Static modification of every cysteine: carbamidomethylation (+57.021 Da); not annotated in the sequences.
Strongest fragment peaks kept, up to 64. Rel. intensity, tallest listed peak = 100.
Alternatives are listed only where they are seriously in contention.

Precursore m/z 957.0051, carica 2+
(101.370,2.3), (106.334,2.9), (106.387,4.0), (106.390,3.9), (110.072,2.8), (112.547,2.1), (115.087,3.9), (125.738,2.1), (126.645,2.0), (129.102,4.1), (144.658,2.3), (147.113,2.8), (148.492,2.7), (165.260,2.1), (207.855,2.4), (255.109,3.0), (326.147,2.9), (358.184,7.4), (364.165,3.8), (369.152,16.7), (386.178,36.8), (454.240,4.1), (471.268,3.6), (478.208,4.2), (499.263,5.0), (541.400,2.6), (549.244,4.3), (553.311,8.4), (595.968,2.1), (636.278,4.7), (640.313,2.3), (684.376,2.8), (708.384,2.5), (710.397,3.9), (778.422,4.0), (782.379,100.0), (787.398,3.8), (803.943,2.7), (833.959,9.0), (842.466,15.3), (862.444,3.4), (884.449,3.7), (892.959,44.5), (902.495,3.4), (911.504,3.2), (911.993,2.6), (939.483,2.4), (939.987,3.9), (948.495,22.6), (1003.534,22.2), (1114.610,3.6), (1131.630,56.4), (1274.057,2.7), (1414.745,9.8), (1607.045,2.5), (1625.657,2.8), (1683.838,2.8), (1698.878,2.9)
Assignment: GGDRIPADLRIISANGCK
How sure: secure
Modifications: only the fixed ones; Calculated mass: 1911.9949 Da; Share of listed intensity explained: 66%; Backbone bonds with an ion: 11 of 17; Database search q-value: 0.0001; Source protein: Sodium/potassium-transporting ATPase subunit alpha-1 (Atp1a1, Q8VDN2); Protein's organism: Mus musculus
Peak identities:
129.10: y1-H2O
147.11: y1
358.18: a4
364.17: y3
369.15: b4-NH3
386.18: b4
471.27: a5
478.21: y4
499.26: b5
549.24: y5
553.31: internal-PADLR
636.28: y6
782.38: b8
803.94: b16++
833.96: y15-NH3++
842.47: y15++
862.44: y8
948.50: prec-NH3++
1114.61: y10-NH3
1131.63: y10
1414.75: y13

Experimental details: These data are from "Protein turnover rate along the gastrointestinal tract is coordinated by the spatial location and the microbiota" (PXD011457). Sample organism: Mus musculus. Sample details: fraction: SAX fraction pH 11. Protein digestion was performed with trypsin. Fragmentation mode: HCD.